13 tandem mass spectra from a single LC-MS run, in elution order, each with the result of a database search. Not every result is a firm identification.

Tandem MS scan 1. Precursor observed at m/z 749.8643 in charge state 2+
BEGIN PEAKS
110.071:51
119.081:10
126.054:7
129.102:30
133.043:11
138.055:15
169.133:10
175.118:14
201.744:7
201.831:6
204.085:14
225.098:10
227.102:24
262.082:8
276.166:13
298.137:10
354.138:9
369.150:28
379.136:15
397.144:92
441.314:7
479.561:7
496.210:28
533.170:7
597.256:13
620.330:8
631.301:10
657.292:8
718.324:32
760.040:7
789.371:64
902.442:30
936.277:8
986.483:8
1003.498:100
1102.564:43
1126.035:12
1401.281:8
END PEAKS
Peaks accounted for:
1003.498: y(9)
397.144: b(3)
789.371: y(7)
110.071: immonium H
1102.564: y(10)
718.324: y(6)
902.442: y(8)
369.150: a(3)
496.210: b(4)
227.102: internal PE
379.136: b(3)-H2O
175.118: y(1)
597.256: b(5)
276.166: y(2)
631.301: y(5)
225.098: internal SH
620.330: y(11)(2+)
986.483: y(9)-NH3
Peptide call: [Carbamyl]-ESHVTLASPEETR
Estimated confidence: almost certain
Mass error: +5.4 ppm | Backbone bonds with an ion: 9 of 12 | Protein match: Vasorin (VASN, Q6EMK4) | Protein's organism: Homo sapiens

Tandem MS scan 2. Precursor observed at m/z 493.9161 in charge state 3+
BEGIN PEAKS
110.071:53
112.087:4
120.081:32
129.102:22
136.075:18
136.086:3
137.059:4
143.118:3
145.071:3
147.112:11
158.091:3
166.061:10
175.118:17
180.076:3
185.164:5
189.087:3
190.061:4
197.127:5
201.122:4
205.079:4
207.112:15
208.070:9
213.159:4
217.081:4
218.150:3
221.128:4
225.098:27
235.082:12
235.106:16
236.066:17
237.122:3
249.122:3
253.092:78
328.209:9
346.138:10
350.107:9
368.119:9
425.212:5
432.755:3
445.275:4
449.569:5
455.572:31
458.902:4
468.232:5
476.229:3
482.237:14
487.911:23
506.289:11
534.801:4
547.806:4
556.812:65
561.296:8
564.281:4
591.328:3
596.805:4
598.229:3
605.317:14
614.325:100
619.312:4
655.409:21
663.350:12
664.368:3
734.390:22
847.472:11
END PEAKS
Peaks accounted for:
614.325: y(10)(2+)
253.092: b(2)
556.812: y(9)(2+)
110.071: immonium H
120.081: immonium F
455.572: y(11)(3+)
225.098: a(2)
487.911: prec-H2O(3+)
734.390: y(6)-NH3
136.075: immonium Y
175.118: y(1)
605.317: y(10)-H2O(2+)
663.350: y(5)-NH3
235.082: b(2)-H2O
506.289: y(8)(2+)
847.472: y(7)-NH3
350.107: b(3)-H2O
368.119: b(3)
425.212: y(3)
221.128: internal TF-CO
564.281: y(4)-NH3
217.081: internal DT
547.806: y(9)-H2O(2+)
112.087: immonium R-NH3
432.755: y(7)(2+)
249.122: internal TF
158.091: y(1)-NH3
189.087: internal DT-CO
598.229: b(5)-H2O
Peptide call: DHDTFLAVRYSR
Estimated confidence: almost certain
Mass error: -0.1 ppm | Backbone bonds with an ion: 7 of 11 | Protein match: Vesicular integral-membrane protein VIP36 (LMAN2, Q12907) | Protein's organism: Homo sapiens

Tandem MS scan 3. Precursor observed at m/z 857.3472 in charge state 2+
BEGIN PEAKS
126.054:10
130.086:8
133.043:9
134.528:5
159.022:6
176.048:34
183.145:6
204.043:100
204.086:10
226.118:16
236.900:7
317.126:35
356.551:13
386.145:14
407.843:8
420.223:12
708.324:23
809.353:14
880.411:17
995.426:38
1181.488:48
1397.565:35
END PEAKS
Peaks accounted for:
204.043: b(1)
1181.488: y(10)
995.426: y(8)
1397.565: y(12)
317.126: b(2)
176.048: a(1)
708.324: y(5)
880.411: y(7)
386.145: b(3)-H2O
809.353: y(6)
420.223: y(3)
133.043: immonium C(cam)
130.086: y(1)-NH3
Peptide call: [Carbamyl]-C[Carbamidomethyl]ISEGEDATC[Carbamidomethyl]QC[Carbamidomethyl]LK
Estimated confidence: almost certain
Mass error: -0.3 ppm | Backbone bonds with an ion: 8 of 13 | Protein match: Pro-epidermal growth factor (EGF, P01133) | Protein's organism: Homo sapiens

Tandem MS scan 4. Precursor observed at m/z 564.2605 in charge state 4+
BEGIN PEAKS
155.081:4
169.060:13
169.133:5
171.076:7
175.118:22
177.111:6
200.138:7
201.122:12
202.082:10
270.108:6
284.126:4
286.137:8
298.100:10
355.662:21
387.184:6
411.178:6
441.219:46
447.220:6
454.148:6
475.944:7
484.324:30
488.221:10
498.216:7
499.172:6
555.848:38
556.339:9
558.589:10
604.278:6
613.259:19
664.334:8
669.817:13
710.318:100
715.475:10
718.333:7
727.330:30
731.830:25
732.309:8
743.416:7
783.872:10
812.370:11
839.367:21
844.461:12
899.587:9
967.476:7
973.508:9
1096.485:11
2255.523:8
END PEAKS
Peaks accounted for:
710.318: y(6)
441.219: y(3)
727.330: y(12)(2+)
175.118: y(1)
355.662: y(6)(2+)
839.367: y(7)
613.259: y(5)
169.060: b(2)-H2O
669.817: y(11)(2+)
812.370: y(14)(2+)
1096.485: y(9)
783.872: y(13)(2+)
298.100: b(3)-H2O
202.082: internal SN
286.137: internal GLD
718.333: y(12)-H2O(2+)
270.108: internal PGD
604.278: y(10)-H2O(2+)
387.184: internal EEK
499.172: b(5)-H2O
411.178: y(7)-H2O(2+)
284.126: internal EPG
155.081: internal PG
Peptide call: EGESNLGLDLEEKEPGDHER isolated at M+1
Estimated confidence: more likely than not
Next best: EGESN[Deamidated]LGLDLEEKEPGDHER (less likely)
Protein match: Small integral membrane protein 24 (SMIM24, O75264) | Protein's organism: Homo sapiens

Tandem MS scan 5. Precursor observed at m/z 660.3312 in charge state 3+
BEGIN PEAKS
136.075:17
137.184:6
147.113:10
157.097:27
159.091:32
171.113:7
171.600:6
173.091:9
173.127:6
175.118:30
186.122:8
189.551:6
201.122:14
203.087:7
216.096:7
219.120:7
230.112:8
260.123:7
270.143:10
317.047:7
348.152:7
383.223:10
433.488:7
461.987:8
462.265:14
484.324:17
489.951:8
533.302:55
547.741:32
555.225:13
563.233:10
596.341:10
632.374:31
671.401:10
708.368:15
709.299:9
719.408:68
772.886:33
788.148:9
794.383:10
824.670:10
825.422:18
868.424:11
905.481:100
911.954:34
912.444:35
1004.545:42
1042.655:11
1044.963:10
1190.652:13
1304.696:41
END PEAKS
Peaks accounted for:
905.481: y(8)
719.408: y(7)
533.302: y(5)
1004.545: y(9)
1304.696: y(12)
911.954: y(17)(2+)
772.886: y(14)-NH3(2+)
159.091: immonium W
632.374: y(6)
175.118: y(1)
157.097: b(2)
708.368: y(13)-H2O(2+)
201.122: internal TV
462.265: y(4)
868.424: y(16)(2+)
186.122: internal GK
216.096: internal SQ
171.113: internal VA
260.123: internal AST
173.127: internal TV-CO
Peptide call: GVSSSQEN[Deamidated]GKVWSVASTVR
Estimated confidence: highly likely
Mass error: -1.9 ppm | Backbone bonds with an ion: 10 of 18 | Protein match: Cell adhesion molecule 4 (CADM4, Q8NFZ8) | Protein's organism: Homo sapiens

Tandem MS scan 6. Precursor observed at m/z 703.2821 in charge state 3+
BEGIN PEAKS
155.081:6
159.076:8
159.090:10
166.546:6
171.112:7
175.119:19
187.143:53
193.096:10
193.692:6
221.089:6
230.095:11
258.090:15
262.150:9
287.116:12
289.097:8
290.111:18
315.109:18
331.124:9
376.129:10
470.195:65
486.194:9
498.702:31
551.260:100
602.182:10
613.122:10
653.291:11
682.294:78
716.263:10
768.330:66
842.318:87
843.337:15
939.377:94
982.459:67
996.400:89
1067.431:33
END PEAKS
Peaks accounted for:
551.260: y(5)
939.377: y(8)
996.400: y(9)
842.318: y(7)
682.294: y(6)
470.195: y(8)(2+)
1067.431: y(10)
498.702: y(9)(2+)
175.119: y(1)
315.109: internal GPC[Carbamidomethyl]
258.090: internal PC[Carbamidomethyl]
230.095: internal PC[Carbamidomethyl]-CO
376.129: internal SC[Carbamidomethyl]Q
716.263: b(6)-NH3
602.182: b(5)-H2O
193.096: internal GY-CO
262.150: y(2)
289.097: internal C[Carbamidomethyl]Q
159.076: internal SA
171.112: internal LG
155.081: internal GP
221.089: internal GY
Peptide call: EDSC[Carbamidomethyl]QLGYSAGPC[Carbamidomethyl]MGMTSR isolated at M+1
Estimated confidence: highly likely
Backbone bonds with an ion: 8 of 18 | Protein match: Protein AMBP (AMBP, P02760) | Protein's organism: Homo sapiens

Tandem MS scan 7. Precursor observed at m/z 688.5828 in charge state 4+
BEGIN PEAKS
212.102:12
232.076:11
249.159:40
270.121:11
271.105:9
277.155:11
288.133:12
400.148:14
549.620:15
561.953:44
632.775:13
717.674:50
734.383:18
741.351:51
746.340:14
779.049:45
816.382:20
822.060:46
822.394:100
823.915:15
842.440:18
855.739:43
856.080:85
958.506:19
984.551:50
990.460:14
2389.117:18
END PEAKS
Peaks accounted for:
822.394: y(21)(3+) 13C
856.080: y(22)(3+) 13C
741.351: y(19)(3+)
717.674: y(18)(3+)
822.060: y(21)(3+)
779.049: y(20)(3+)
855.739: y(22)(3+)
958.506: y(8)
549.620: y(13)(3+)
288.133: b(2)
270.121: b(2)-H2O
Peptide call: WTELAGC[Carbamidomethyl]TADFRNRDHDTFLAVR
Estimated confidence: highly likely
Mass error: +1.4 ppm | Backbone bonds with an ion: 7 of 22 | Protein match: Vesicular integral-membrane protein VIP36 (LMAN2, Q12907) | Protein's organism: Homo sapiens

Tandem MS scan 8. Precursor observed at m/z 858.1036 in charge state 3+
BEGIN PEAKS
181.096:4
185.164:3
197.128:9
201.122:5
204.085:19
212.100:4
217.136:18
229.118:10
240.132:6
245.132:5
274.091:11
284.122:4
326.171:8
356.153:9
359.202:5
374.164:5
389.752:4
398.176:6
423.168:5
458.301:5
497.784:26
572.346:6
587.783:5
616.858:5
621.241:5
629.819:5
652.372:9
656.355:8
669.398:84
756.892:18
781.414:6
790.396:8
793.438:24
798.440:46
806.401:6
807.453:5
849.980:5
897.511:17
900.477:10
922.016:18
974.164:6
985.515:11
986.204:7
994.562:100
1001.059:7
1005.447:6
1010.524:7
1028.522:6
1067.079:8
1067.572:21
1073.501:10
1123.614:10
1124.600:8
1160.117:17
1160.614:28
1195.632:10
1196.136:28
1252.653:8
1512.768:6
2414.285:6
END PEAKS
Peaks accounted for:
994.562: y(9)
669.398: y(6)
798.440: y(7)
497.784: y(9)(2+)
897.511: y(8)
1123.614: y(10)
229.118: internal VE
197.128: internal PV
652.372: y(6)-NH3
326.171: internal EPV
1252.653: y(11)
572.346: y(5)
781.414: y(7)-NH3
458.301: y(4)
201.122: internal LS
212.100: internal PN
Peptide call: [Acetyl]-MLSATTM[Oxidation]IVQWEEPVEPNGLIR
Estimated confidence: more likely than not
Next best: [Acetyl]-M[Oxidation]LSATTMIVQWEEPVEPNGLIR (less likely)
Protein match: Receptor-type tyrosine-protein phosphatase S (PTPRS, Q13332) | Protein's organism: Homo sapiens

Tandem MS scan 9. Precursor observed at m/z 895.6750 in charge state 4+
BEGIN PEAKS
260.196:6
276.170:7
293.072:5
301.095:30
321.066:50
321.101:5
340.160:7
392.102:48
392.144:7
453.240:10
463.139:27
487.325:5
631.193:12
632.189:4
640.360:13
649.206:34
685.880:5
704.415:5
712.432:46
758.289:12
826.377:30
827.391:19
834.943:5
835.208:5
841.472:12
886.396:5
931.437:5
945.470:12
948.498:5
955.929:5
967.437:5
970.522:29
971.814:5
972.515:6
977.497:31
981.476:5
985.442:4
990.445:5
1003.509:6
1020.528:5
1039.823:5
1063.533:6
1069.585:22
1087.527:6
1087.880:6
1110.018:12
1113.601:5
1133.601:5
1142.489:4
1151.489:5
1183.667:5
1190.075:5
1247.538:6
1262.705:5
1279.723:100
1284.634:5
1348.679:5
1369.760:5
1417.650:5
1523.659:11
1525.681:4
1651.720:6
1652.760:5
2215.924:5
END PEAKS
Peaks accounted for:
1279.723: y(11)
321.066: b(2)
392.102: b(3)
712.432: y(6)
649.206: b(6)
977.497: y(24)(3+)
970.522: y(8)
463.139: b(4)
1069.585: y(9)
640.360: y(11)(2+)
841.472: y(7)
758.289: internal PHEC[Carbamidomethyl]YA
631.193: b(6)-H2O
453.240: internal PQNL
340.160: internal PQN
276.170: internal FK
392.144: internal FDE
1651.720: b(28)-NH3(2+)
260.196: y(2)
293.072: a(2)
1348.679: y(22)(2+)
1262.705: y(11)-NH3
1113.601: y(19)-H2O(2+)
704.415: y(12)(2+)
487.325: y(4)
Peptide call: C[Carbamidomethyl]C[Carbamidomethyl]AAADPHEC[Carbamidomethyl]YAKVFDEFKPLVEEPQNLIK isolated at M+1
Estimated confidence: highly likely
Backbone bonds with an ion: 13 of 29 | Protein match: Albumin (ALB, P02768) | Protein's organism: Homo sapiens

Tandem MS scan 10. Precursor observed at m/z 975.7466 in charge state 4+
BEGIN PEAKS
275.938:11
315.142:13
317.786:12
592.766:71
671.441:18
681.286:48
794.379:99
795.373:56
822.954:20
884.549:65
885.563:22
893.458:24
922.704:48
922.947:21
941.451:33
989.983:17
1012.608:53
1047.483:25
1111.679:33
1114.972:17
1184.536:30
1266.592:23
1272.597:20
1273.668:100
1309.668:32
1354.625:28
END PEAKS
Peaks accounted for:
1273.668: y(23)(2+)
794.379: b(8)
592.766: b(11)(2+)
884.549: y(9)
1012.608: y(10)
681.286: b(7)
1111.679: y(11)
941.451: b(9)
1184.536: b(11)
1354.625: b(13)
671.441: y(6)
315.142: internal WQ
Peptide call: AHGQESAIFNEVAPGYFSRDGWQLQVQGGVAQLVIK
Estimated confidence: highly likely
Mass error: -4.7 ppm | Backbone bonds with an ion: 9 of 35 | Protein match: Secreted and transmembrane protein 1 (SECTM1, Q8WVN6) | Protein's organism: Homo sapiens

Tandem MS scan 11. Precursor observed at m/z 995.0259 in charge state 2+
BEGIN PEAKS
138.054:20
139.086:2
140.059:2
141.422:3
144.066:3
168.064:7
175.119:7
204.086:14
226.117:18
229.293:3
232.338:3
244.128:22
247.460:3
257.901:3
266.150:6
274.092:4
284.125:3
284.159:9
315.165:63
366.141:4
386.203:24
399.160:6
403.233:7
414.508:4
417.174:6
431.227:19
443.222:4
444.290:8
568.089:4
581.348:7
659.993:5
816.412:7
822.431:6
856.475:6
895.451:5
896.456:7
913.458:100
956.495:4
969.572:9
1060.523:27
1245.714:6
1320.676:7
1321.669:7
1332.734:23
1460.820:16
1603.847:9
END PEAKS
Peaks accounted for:
1332.734: y(11)
244.128: a(2)
1460.820: y(12)
969.572: y(8)
444.290: y(4)
175.119: y(1)
581.348: y(5)
856.475: y(7)
1245.714: y(10)
144.066: b(1)
Peptide call: [Acetyl]-TQSGLQSYLLQFHGLVR
Estimated confidence: highly likely
Mass error: -5.4 ppm | Backbone bonds with an ion: 9 of 16 | Protein match: Endothelial protein C receptor (PROCR, Q9UNN8) | Protein's organism: Homo sapiens

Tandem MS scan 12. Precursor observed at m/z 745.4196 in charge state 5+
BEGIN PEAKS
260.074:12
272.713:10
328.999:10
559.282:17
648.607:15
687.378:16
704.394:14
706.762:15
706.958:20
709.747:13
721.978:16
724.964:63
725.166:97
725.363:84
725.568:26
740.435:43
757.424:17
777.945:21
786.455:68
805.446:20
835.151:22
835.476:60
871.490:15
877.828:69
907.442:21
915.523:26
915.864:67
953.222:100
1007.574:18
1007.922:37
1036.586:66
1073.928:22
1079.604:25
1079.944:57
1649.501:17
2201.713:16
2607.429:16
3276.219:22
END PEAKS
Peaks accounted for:
953.222: y(24)(3+)
877.828: y(22)(3+)
915.864: y(23)(3+) 13C
1036.586: y(26)(3+)
740.435: y(19)(3+)
915.523: y(23)(3+)
835.151: y(21)(3+)
1007.574: y(25)(3+)
Peptide call: TQSGLQSYLLQFHGLVRLVHQERTLAFPLTIR isolated at M+1
Estimated confidence: about even

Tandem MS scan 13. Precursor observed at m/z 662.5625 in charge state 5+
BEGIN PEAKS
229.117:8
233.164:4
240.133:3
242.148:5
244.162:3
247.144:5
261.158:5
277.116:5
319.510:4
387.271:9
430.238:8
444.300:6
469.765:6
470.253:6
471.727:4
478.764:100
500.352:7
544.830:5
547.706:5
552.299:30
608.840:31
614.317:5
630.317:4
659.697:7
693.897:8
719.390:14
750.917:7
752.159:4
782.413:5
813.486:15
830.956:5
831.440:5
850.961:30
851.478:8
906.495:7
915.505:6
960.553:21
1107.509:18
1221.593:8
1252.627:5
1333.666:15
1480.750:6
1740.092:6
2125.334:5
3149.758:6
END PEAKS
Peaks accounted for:
478.764: y(9)(2+)
608.840: y(11)(2+)
552.299: y(10)(2+)
850.961: y(16)(2+)
1107.509: b(9)
1333.666: b(11)
693.897: y(13)(2+)
430.238: y(8)(2+)
229.117: b(2)
750.917: y(14)(2+)
906.495: y(17)-NH3(2+)
1480.750: b(12)
444.300: y(3)
470.253: y(9)-NH3(2+)
469.765: y(9)-H2O(2+)
261.158: internal LF
319.510: y(9)(3+)
233.164: internal LF-CO
Peptide call: LDLTEKDYEILFKSINGILFPGGSVDLRR
Estimated confidence: highly likely
Mass error: -1.7 ppm | Backbone bonds with an ion: 12 of 28 | Protein match: Gamma-glutamyl hydrolase (GGH, Q92820) | Protein's organism: Homo sapiens

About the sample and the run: The sample was taken from Homo sapiens. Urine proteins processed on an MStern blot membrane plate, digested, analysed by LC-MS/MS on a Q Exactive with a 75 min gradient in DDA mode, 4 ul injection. Sample details: material: urine; method: MStern blot, Q Exactive, 75 min gradient, DDA. Cleavage enzyme: trypsin. Fragmentation: HCD.